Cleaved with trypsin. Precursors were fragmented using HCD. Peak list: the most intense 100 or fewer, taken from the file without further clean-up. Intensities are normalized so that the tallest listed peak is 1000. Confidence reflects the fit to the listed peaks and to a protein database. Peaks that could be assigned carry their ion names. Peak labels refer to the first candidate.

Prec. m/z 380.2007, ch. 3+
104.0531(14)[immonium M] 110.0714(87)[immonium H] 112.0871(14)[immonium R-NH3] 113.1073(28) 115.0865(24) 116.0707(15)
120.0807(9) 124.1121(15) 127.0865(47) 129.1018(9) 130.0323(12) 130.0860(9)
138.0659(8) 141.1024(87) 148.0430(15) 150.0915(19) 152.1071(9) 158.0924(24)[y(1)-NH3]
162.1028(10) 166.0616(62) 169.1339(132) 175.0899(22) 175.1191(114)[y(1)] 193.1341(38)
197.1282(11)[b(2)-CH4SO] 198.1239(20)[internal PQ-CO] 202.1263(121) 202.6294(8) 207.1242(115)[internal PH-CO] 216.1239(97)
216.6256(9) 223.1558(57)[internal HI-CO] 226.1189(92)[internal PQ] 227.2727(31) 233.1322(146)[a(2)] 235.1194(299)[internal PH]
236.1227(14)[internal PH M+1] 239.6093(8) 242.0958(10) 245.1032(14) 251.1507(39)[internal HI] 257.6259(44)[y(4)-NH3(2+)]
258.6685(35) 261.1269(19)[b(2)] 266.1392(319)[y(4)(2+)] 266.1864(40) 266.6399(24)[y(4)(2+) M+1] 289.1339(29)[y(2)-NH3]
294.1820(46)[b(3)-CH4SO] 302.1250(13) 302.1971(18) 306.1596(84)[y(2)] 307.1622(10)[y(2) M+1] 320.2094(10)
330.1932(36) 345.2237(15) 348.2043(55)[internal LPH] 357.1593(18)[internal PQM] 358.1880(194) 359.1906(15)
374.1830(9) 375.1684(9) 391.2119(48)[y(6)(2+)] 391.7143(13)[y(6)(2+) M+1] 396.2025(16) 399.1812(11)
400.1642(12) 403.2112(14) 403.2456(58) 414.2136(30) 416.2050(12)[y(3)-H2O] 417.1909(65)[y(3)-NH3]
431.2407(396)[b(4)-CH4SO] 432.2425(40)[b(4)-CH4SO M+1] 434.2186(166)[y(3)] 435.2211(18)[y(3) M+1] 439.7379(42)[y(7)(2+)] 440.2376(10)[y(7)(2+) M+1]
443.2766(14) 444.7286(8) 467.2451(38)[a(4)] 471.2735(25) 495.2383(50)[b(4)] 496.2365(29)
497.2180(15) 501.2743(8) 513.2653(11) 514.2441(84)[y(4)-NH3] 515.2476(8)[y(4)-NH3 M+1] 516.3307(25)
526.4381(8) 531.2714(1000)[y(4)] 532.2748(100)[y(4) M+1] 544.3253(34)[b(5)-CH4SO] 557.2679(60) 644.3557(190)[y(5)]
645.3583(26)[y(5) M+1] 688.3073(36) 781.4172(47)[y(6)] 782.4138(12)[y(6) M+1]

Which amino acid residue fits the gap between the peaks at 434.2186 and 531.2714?
The residue matching the gap of 97.0528 is proline (P), residue mass 97.0528.

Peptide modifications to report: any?
Yes, modified as follows: oxidation on M1.

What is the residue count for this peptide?
It contains 9 residues.

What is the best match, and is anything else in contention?
M(+15.99)LPHIPQMR (high, 99%)

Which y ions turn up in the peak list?
y1, y2, y3, y4, y5, y6 and y7.